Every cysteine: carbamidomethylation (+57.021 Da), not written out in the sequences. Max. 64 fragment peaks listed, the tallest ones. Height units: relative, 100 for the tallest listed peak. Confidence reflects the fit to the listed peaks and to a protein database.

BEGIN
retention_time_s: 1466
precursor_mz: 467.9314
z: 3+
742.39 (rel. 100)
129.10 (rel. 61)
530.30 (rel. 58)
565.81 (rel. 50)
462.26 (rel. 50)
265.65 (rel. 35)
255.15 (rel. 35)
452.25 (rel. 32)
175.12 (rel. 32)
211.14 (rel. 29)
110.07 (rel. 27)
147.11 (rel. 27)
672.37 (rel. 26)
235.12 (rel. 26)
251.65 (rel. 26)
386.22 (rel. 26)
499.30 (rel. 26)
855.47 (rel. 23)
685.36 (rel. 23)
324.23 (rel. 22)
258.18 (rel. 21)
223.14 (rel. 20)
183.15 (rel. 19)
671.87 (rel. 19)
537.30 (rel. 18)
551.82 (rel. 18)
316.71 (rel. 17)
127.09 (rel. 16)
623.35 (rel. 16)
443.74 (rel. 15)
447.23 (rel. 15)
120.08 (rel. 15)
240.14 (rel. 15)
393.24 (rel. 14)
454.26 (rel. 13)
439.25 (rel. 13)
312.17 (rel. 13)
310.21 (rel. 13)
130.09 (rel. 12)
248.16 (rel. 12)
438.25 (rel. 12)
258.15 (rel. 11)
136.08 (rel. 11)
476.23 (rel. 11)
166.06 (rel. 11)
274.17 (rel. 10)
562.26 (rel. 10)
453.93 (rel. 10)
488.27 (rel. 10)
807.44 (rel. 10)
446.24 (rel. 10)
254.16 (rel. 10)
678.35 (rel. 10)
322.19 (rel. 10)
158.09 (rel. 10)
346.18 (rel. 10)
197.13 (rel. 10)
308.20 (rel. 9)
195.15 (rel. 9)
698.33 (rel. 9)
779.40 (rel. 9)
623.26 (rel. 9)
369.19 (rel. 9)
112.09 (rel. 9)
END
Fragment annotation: 175.12 is y(1); 386.22 is y(4); 499.30 is y(5); 685.36 is y(7); 742.39 is y(8); 855.47 is y(9); 623.35 is y(12) 2+; 274.17 is b(4) 2+; 452.25 is b(8) 2+; 537.30 is b(10) 2+; 565.81 is b(11) 2+; 158.09 is y(1)-NH3; 254.16 is y(2)-H2O; 255.15 is y(2)-NH3; 312.17 is y(3)-NH3; 369.19 is y(4)-NH3; 393.24 is b(3)-NH3; 530.30 is b(4)-NH3; 265.65 is b(4)-NH3 2+; 322.19 is b(5)-NH3 2+; 443.74 is b(8)-NH3 2+; 462.26 is prec-NH3 3+; 235.12 is int PH; 110.07 is Imm-H; 112.09 is Imm-R-NH3
Peptide call: RRPHIGGELGGPR
ID confidence: low, 50%
Could also be: RRPHLGGELGGPR (low, 50%)
Precursor neutral mass: 1400.772 Da

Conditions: Species sampled: Homo sapiens. Conditions of this sample: clinical group: histologically normal; time: adult; material: frontal cortex; extract: basic reversed-phase peptide fractionation; method: basic reversed-phase fractionation, LTQ Orbitrap Elite; fraction: 02. Proteins were subjected to digestion with trypsin. Peptides were fragmented with HCD.